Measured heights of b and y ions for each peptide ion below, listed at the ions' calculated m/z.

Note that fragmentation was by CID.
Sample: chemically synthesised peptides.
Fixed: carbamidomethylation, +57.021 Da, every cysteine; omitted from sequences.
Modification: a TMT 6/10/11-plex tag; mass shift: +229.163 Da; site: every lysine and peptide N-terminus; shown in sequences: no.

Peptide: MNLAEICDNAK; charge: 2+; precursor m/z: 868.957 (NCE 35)
```
1. 361.2107 | 12 (b1)
2. 376.2757 | 44 (y1)
3. 447.3128 | 15 (y2)
4. 475.2536 | 24 (b2)
5. 561.3558 | 91 (y3)
6. 575.2922 | 1 (y8(2+))
7. 588.3377 | 34 (b3)
8. 631.8342 | 4 (y9(2+))
9. 659.3748 | 36 (b4)
10. 676.3827 | 68 (y4)
11. 688.8557 | 2 (y10(2+))
12. 788.4174 | 65 (b5)
13. 836.4134 | 68 (y5)
14. 901.5015 | 29 (b6)
15. 949.4974 | 42 (y6)
16. 1061.5321 | 84 (b7)
17. 1078.5400 | 35 (y7)
18. 1149.5771 | 43 (y8)
19. 1176.5591 | 100 (b8)
20. 1262.6613 | 15 (y9)
21. 1290.6019 | 10 (b9)
22. 1361.6390 | 24 (b10)
23. 1376.7041 | 25 (y10)
```

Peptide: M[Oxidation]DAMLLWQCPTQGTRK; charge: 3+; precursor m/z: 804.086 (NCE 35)
```
1. 317.2159 | 1 (y3(2+))
2. 345.7266 | 5 (y4(2+))
3. 376.2757 | 21 (y1)
4. 377.2056 | 4 (b1)
5. 409.7559 | 5 (y5(2+))
6. 460.2798 | 2 (y6(2+))
7. 492.2325 | 13 (b2)
8. 508.8062 | 15 (y7(2+))
9. 532.3768 | 2 (y2)
10. 563.2697 | 3 (b3)
11. 588.8215 | 12 (y8(2+))
12. 633.4245 | 2 (y3)
13. 652.8508 | 19 (y9(2+))
14. 690.4460 | 12 (y4)
15. 694.3101 | 9 (b4)
16. 745.8904 | 24 (y10(2+))
17. 807.3942 | 3 (b5)
18. 818.5046 | 2 (y5)
19. 858.9745 | 11 (y12(2+))
20. 919.5522 | 4 (y6)
21. 920.4783 | 24 (b6)
22. 924.4947 | 16 (y13(2+))
23. 960.0133 | 100 (y14(2+))
24. 1016.6050 | 21 (y7)
25. 1017.9917 | 28 (b15(2+))
26. 1106.5576 | 5 (b7)
27. 1176.6356 | 10 (y8)
28. 1234.6162 | 3 (b8)
29. 1304.6942 | 4 (y9)
30. 1394.6469 | 2 (b9)
31. 1490.7736 | 3 (y10)
32. 1491.6996 | 2 (b10)
```

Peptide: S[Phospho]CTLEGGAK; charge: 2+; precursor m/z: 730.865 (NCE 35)
```
1. 376.2757 | 15 (y1)
2. 397.1686 | 9 (b1)
3. 447.3128 | 5 (y2)
4. 504.3343 | 7 (y3)
5. 532.7840 | 1 (y8(2+))
6. 557.1992 | 2 (b2)
7. 561.3558 | 44 (y4)
8. 658.2469 | 2 (b3)
9. 690.3984 | 100 (y5)
10. 771.3309 | 1 (b4)
11. 803.4824 | 13 (y6)
12. 900.3735 | 25 (b5)
13. 904.5301 | 8 (y7)
14. 957.3950 | 4 (b6)
15. 1014.4165 | 3 (b7)
16. 1064.5608 | 15 (y8)
17. 1085.4536 | 8 (b8)
```

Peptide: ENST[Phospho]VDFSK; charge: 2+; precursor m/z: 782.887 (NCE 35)
```
1. 359.2128 | 1 (b1)
2. 376.2757 | 4 (y1)
3. 463.3078 | 2 (y2)
4. 473.2557 | 3 (b2)
5. 560.2878 | 2 (b3)
6. 610.3762 | 27 (y3)
7. 725.4031 | 100 (y4)
8. 741.3018 | 2 (b4)
9. 824.4716 | 18 (y5)
10. 840.3702 | 2 (b5)
11. 955.3971 | 13 (b6)
12. 1092.5176 | 1 (y7)
13. 1102.4656 | 1 (b7)
14. 1206.5605 | 1 (y8)
```

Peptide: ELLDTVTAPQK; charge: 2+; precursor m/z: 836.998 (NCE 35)
```
1. 359.2128 | 16 (b1)
2. 376.2757 | 12 (y1)
3. 472.2969 | 15 (b2)
4. 487.2976 | 2 (y7(2+))
5. 504.3343 | 3 (y2)
6. 585.3809 | 20 (b3)
7. 601.3871 | 100 (y3)
8. 672.4242 | 27 (y4)
9. 700.4079 | 73 (b4)
10. 773.4719 | 46 (y5)
11. 801.4556 | 18 (b5)
12. 872.5403 | 16 (y6)
13. 900.5240 | 31 (b6)
14. 973.5880 | 61 (y7)
15. 1001.5717 | 19 (b7)
16. 1072.6088 | 31 (b8)
17. 1088.6149 | 23 (y8)
18. 1201.6990 | 13 (y9)
19. 1297.7201 | 3 (b10)
20. 1314.7831 | 9 (y10)
```